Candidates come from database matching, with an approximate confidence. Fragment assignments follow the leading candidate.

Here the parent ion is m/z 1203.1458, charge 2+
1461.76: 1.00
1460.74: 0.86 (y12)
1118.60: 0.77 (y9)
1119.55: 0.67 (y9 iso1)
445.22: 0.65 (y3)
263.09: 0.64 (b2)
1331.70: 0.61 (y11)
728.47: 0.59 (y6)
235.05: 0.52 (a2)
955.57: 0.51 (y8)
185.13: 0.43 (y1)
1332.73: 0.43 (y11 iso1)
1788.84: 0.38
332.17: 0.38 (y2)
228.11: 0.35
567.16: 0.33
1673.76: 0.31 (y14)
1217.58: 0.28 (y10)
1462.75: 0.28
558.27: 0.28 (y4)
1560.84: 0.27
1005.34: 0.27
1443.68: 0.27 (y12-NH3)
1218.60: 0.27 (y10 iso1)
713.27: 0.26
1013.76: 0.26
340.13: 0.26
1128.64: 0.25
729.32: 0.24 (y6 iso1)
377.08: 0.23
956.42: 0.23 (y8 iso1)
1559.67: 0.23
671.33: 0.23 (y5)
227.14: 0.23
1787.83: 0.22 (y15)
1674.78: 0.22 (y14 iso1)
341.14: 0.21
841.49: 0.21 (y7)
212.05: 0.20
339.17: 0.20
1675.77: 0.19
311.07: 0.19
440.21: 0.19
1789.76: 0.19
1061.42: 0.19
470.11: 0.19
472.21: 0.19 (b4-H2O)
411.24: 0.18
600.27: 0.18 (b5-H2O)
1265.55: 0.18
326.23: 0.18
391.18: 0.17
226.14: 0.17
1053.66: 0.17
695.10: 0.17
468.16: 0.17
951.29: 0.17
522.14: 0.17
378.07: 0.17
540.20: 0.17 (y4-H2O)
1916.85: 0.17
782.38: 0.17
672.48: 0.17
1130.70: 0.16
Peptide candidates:
  VYVQQNNVENVYNLGLIIFR(+10): 99%
Mods: a heavy SILAC label on R20; Chemical formula: C104[13C]6H171N25[15N]4O31; Calculated monoisotopic mass: 2404.2778 Da; Intensity explained: 54%; Precursor neutral mass: 2404.277 Da

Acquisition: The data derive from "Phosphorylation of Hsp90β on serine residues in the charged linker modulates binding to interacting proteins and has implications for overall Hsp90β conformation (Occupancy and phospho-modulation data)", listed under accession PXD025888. Organism of origin: Homo sapiens. Data acquired on Orbitrap Fusion. Fragment masses are of low resolution, good to about 0.5 m/z.